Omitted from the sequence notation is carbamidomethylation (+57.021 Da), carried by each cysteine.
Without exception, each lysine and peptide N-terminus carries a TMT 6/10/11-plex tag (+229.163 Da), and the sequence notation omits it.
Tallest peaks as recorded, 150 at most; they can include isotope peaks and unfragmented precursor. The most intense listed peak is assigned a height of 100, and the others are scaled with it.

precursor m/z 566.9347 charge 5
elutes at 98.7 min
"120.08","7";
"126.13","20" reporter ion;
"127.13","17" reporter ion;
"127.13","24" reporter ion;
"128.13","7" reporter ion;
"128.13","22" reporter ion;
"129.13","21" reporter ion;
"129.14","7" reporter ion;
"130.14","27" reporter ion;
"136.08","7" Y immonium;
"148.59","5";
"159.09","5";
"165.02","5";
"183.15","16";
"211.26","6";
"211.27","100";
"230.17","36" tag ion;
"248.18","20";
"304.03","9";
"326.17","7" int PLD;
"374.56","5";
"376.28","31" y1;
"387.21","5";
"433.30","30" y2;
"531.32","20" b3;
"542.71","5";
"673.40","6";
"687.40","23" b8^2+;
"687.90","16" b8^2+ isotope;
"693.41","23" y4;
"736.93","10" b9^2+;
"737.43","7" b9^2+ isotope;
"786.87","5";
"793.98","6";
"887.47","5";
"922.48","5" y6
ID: MGLINKEEVLLPLDNPYGK
Confidence: 0.90
Other candidates: none found
Formula: C121[13C]12H219N26[15N]3O35S | Theoretical neutral mass: 2829.6283 Da | Precursor mass error: +3.1 ppm | Matched intensity: 63% | Cleavages seen: 7 of 18 | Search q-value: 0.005 | Protein match: Uricase (Uox, P25688) | Protein positions: 272-290

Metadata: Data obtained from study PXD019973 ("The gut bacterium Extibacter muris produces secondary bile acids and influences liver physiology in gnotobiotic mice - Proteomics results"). The sample was taken from Mus musculus. Sample conditions: material: liver. Proteins were proteolysed with trypsin. MS/MS acquired on Q Exactive HF.